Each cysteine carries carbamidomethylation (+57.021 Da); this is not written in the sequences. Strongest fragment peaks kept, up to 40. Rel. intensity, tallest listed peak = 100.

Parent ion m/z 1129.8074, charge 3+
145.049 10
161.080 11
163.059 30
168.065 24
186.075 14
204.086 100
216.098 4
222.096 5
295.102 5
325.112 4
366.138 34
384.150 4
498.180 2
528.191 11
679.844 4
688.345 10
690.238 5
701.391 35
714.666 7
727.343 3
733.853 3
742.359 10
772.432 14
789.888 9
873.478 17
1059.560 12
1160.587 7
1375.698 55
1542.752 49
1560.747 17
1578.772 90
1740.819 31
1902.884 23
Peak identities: 168.065 ox HexNAc-2H2O; 186.075 ox HexNAc-H2O; 204.086 ox HexNAc; 216.098 b2; 366.138 ox HexHexNAc; 528.191 ox Hex2HexNAc; 688.345 Y0²⁺; 701.391 y7; 772.432 y8; 789.888 Y1²⁺; 873.478 y9; 1059.560 y10; 1160.587 y11; 1375.698 Y0; 1578.772 Y1
Suggested sequence: NTTWTAPAGTTVR, glycosylated (about 2011 Da of glycan, composition uncertain), taking the precursor as the M+1 isotope peak, probable

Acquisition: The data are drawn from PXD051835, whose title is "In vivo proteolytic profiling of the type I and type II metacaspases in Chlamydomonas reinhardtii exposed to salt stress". Source organism: Chlamydomonas reinhardtii. Protein digestion was performed with trypsin. Spectra were acquired on Q Exactive HF.